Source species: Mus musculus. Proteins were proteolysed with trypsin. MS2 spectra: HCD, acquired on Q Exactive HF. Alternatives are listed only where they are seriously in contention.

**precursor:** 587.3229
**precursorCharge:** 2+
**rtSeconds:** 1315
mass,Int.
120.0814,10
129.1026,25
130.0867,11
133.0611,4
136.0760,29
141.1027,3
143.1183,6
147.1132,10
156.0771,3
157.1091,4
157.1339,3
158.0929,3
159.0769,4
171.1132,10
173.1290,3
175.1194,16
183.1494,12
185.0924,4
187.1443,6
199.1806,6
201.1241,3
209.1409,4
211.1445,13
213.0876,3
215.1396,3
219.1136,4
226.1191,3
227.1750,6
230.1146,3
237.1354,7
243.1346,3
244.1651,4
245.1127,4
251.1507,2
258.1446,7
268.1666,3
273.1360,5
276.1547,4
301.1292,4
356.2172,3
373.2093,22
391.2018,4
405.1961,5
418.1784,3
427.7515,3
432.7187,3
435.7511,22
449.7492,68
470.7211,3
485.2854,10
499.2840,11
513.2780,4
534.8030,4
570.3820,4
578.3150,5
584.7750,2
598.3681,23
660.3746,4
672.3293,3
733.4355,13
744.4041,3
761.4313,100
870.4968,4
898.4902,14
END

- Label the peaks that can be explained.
  y3 +VAS (276.1547) | b4 (485.2854) | b5 +I (598.3681) | b6 +Y (761.4313) | b7 +H (898.4902) | b7++ (449.7492) | b8++ +V (499.2840) | b9++ +A (534.8030) | y2-H2O (159.0769) | y3-H2O (258.1446) | b6-NH3 (744.4041) | a6 (733.4355) | a7 (870.4968) | prec-H2O++ (578.3150) | internal-VA-CO (143.1183) | internal-VA (171.1132) | internal-SL-CO (173.1290) | internal-LI-CO (199.1806) | internal-SL (201.1241) | internal-HV-CO (209.1409) | internal-LI (227.1750) | internal-HV (237.1354) | internal-YH-CO (273.1360) | internal-YH (301.1292) | Imm-Y (136.0760)

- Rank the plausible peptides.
  RQSLIYHVAS (0.99)

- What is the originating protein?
  Glycine N-acyltransferase-like protein Keg1 (Keg1, Q9DCY0), residues 238 to 247.

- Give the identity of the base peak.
  m/z 761.4313 is b6: the first 6 residues (RQSLIY), charge 1+.